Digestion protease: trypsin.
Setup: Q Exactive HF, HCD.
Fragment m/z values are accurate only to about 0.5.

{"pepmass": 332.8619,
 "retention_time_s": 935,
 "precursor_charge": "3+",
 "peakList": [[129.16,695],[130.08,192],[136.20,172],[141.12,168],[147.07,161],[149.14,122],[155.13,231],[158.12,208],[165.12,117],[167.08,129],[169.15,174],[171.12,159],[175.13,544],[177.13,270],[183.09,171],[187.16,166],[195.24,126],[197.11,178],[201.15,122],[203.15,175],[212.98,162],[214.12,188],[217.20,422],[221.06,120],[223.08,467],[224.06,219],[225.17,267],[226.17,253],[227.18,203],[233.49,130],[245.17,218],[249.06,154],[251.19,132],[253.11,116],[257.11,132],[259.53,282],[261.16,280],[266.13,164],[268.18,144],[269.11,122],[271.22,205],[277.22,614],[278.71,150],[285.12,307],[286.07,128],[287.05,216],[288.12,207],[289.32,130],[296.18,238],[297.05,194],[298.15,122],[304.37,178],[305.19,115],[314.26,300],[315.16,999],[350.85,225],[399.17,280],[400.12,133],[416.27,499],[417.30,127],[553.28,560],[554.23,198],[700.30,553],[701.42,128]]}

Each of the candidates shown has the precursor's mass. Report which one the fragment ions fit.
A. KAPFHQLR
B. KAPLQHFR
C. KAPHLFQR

A, KAPFHQLR. b and y ions with a match: 11 for A, 6 for B and 8 for C.

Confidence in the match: 99%
Annotation: 277.22 = y4^2, 553.28 = y4, 700.30 = y5, 175.13 = y1, 416.27 = y3, 223.08 = b4^2, 399.17 = y6^2 or y3-NH3, 350.85 = y5^2, 288.12 = y2, 554.23 = y4+i, 183.09 = b2-NH3, 701.42 = y5+i, 417.30 = y3+i, 149.14 = b3^2